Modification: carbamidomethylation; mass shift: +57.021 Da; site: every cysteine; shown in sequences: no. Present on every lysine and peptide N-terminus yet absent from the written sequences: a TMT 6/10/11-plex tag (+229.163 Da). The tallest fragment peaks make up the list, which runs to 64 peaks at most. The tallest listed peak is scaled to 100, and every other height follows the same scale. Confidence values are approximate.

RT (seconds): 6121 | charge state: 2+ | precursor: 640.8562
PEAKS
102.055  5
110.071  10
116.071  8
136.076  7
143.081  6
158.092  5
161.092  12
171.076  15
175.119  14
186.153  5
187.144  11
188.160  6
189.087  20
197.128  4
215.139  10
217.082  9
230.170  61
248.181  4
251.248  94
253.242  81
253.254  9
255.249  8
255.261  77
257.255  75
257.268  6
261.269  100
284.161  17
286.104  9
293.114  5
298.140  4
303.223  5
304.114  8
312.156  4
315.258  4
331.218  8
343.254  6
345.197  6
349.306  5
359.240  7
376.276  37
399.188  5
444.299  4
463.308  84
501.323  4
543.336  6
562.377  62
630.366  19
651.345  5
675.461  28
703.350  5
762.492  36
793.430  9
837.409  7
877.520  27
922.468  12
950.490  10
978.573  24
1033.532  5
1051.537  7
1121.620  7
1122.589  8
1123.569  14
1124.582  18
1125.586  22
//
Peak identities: 175.119 = y1 +R; 359.240 = y3 +AL; 651.345 = y5 +YE; 837.409 = y7 +GE; 950.490 = y8 +I; 331.218 = b1 +T; 444.299 = b2 +I; 501.323 = b3 +G; 630.366 = b4 +E; 793.430 = b5 +Y; 922.468 = b6 +E; 158.092 = y1-NH3; 303.223 = a1; 102.055 = immonium E; 136.076 = immonium Y; 230.170 = whole tag
Best match: TIGEYEALR, probability 90%
Modified residues: only the fixed ones; Chemical formula: C54[13C]4H94N13[15N]O18; Precursor error: +0.3 ppm; Intensity explained: 15%; Cleavages seen: 7 of 8; Protein match: Uncharacterized protein (MGAL_10B091031, A0A8B6BW23); Residues whose order the peaks leave open: A7-L8

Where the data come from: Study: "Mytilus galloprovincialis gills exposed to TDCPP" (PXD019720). Origin (species): Mytilus galloprovincialis. For digestion, trypsin was used. Analysis was carried out on LTQ Orbitrap Elite.